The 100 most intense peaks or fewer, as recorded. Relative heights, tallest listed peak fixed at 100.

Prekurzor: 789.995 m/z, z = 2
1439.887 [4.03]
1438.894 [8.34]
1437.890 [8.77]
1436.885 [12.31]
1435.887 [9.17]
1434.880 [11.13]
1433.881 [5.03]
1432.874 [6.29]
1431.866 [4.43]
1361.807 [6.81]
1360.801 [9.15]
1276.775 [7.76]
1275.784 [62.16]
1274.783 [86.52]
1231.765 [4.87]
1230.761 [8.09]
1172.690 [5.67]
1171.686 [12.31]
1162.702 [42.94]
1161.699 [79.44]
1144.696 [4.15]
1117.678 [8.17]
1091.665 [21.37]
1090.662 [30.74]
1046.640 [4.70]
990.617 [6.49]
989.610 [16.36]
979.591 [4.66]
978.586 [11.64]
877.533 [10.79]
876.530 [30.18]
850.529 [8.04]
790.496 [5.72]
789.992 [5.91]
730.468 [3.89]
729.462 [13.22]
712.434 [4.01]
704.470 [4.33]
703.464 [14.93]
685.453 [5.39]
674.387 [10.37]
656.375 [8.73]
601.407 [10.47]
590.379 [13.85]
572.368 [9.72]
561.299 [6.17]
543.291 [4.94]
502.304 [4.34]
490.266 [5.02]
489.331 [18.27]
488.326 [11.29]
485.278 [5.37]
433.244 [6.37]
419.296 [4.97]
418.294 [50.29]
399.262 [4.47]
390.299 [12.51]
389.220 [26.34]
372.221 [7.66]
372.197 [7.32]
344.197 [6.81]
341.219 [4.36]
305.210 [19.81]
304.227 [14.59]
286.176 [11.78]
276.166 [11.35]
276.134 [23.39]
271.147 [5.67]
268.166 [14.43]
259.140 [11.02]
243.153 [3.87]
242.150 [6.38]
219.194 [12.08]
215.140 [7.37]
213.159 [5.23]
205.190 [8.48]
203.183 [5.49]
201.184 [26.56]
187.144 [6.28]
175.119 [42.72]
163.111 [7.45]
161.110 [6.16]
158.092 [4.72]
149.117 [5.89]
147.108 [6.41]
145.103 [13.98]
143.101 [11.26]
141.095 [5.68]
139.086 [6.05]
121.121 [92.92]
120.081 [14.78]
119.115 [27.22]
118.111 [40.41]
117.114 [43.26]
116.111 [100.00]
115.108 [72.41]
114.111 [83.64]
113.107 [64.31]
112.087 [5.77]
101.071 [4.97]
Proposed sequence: [iTRAQ8plex]-IATIFQLVLTR (0.99)
Molecular formula: C67[13C]7H127N18[15N]O18
Calculated monoisotopic mass: 1577.9812 Da
Matched intensity: 71%
Bond coverage: 9 of 10
Protein match: Importin N-terminal domain-containing protein (PHATRDRAFT_21667, B7G3I0)
Protein positions: 768-778
Taxon: Phaeodactylum tricornutum
Marked peaks: imm Q = 101.071, imm R-NH3 = 112.087, reporter = 113.107, reporter = 114.111, reporter = 115.108, reporter = 116.111, reporter = 117.114, reporter = 118.111, reporter = 119.115, reporter = 121.121, y1-NH3 = 158.092, y1 = 175.119, internal-TI-CO = 187.144, internal-LV = 213.159, internal-TI = 215.140, internal-QL = 242.150, y2-NH3 = 259.140, internal-ATI-H2O = 268.166, internal-FQ = 276.134, y2 = 276.166, internal-ATI = 286.176, whole tag = 305.210, internal-QLV = 341.219, y3-NH3 = 372.221, internal-IFQ = 389.220, a1 = 390.299, b1 = 418.294, b1 isotope = 419.296, internal-ATIF = 433.244, y4 = 488.326, b2 = 489.331, internal-TIFQ = 490.266, internal-IFQL = 502.304, b3-H2O = 572.368, b3 = 590.379, y5 = 601.407, b4-H2O = 685.453, b4 = 703.464, b4 isotope = 704.470, y6-NH3 = 712.434, y6 = 729.462, y6 isotope = 730.468, p^2 = 789.992, p^2 isotope = 790.496, b5 = 850.529, y7 = 876.530, y7 isotope = 877.533, b6 = 978.586, b6 isotope = 979.591, y8 = 989.610, y8 isotope = 990.617, y9 = 1090.662, y9 isotope = 1091.665, y10 = 1161.699, y10 isotope = 1162.702

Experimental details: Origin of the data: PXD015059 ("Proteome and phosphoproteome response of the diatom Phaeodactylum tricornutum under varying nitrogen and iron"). The sample was prepared from Phaeodactylum tricornutum. Recorded for this sample: material: cells. Proteins were subjected to digestion with trypsin. Data were collected on LTQ Orbitrap Velos.